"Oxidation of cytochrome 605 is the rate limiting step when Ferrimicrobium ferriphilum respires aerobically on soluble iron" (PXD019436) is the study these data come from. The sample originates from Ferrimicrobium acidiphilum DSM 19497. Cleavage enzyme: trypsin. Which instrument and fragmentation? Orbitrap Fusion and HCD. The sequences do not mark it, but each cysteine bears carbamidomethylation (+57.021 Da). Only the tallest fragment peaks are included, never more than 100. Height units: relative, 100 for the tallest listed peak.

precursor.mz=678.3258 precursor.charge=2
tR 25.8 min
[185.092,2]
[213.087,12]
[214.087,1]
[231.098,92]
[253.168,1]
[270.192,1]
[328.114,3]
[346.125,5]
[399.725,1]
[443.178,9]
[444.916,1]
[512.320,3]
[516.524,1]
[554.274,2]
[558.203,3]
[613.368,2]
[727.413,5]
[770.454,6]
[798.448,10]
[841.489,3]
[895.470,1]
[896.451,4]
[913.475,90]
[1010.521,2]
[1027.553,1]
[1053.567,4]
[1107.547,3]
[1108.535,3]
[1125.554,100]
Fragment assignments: 213.09 -> y2-H2O+ | 231.10 -> y2+ | 253.17 -> b2-NH3+ | 270.19 -> b2+ | 328.11 -> y3-H2O+ | 346.13 -> y3+ | 399.73 -> b7++ | 443.18 -> y4+ | 512.32 -> b4+ | 554.27 -> b10-H2O++ | 558.20 -> y5+ | 613.37 -> b5+ | 727.41 -> b6+ | 770.45 -> a7+ | 798.45 -> b7+ | 895.47 -> b8-H2O+ | 896.45 -> b8-NH3+ | 913.48 -> b8+ | 1010.52 -> b9+ | 1107.55 -> b10-H2O+ | 1108.54 -> b10-NH3+ | 1125.55 -> b10+
Sequences that fit:
1) IRIETNADPDPD [0.99]
Modified residues: none; Theoretical neutral mass: 1354.6365 Da; Error: +0.4 ppm; Bonds covered: 8 of 11; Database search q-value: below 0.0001; Protein's organism: Ferrimicrobium acidiphilum; Cleavage: one end was not made by the enzyme; Stretches of unproven order: I1-R2, I3-E4, P11-D12